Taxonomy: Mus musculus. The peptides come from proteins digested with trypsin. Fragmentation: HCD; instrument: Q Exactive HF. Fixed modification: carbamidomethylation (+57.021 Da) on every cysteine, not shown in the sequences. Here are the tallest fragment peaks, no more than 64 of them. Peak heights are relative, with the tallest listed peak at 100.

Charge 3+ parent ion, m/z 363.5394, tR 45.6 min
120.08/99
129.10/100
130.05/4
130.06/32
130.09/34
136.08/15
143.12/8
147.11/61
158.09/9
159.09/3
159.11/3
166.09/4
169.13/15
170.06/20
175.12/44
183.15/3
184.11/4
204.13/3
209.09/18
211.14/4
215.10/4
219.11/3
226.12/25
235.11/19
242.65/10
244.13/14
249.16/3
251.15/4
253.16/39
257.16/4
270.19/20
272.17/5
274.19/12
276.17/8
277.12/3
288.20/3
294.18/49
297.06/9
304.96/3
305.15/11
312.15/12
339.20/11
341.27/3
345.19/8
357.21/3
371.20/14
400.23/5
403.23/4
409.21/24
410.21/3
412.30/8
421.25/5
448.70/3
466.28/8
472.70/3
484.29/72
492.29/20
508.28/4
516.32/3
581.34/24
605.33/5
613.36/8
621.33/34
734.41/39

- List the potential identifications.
  LRVDPVN(deam)FK - 0.99

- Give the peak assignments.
  120.08: imm. F, 129.10: y1-H2O, 130.09: y1-NH3, 147.11: y1, 215.10: internal-VD, 242.65: b4 2+, 253.16: b2-NH3, 270.19: b2, 276.17: y2-H2O, 294.18: y2, 312.15: internal-VDP, 341.27: a3, 371.20: internal-RVD, 409.21: y3, 466.28: b4-H2O, 484.29: b4, 508.28: y4, 581.34: b5, 605.33: y5

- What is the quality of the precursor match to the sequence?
  With a calculated m/z of 363.5415, the error comes to -5.7 ppm.

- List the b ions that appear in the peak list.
  b2, b4 and b5.

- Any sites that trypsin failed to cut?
  Yes, 1: after R2.

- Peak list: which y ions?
  y1, y2, y3, y4 and y5.